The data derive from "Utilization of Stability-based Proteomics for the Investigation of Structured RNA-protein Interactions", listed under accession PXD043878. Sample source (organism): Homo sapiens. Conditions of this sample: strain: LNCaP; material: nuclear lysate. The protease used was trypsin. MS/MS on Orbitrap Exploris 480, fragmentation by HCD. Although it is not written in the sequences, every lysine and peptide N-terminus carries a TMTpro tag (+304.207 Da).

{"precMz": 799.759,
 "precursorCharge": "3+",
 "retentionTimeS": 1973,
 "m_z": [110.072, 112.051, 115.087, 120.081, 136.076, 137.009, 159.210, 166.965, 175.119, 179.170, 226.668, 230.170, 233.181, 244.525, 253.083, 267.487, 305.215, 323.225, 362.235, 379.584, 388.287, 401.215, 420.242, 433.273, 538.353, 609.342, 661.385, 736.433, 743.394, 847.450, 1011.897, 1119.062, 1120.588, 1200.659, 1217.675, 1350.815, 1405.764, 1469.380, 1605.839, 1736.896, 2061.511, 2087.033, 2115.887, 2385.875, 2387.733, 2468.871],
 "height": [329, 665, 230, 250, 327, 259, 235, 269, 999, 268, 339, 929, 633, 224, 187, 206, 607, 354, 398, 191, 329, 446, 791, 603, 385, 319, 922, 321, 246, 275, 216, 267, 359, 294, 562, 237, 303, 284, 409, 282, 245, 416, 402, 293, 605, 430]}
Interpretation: DIQMAETSPEGTKPER, probable, 90%
Mods: only the fixed ones
Calculated monoisotopic mass: 2396.2503 Da
Intensity explained: 33%
Bonds covered: 7 of 15
Observed mass: 2396.255 Da
Order taken from the database: I2-Q3, A5-E6, T7-S8, P9-K13, P14-E15
Peak identities: 175.119 is y1; 401.215 is y3; 1217.675 is y8; 609.342 is y8++; 1405.764 is y10; 1605.839 is y12; 1736.896 is y13; 420.242 is b1; 661.385 is b3; 1200.659 is y8-NH3; 305.215 is whole tag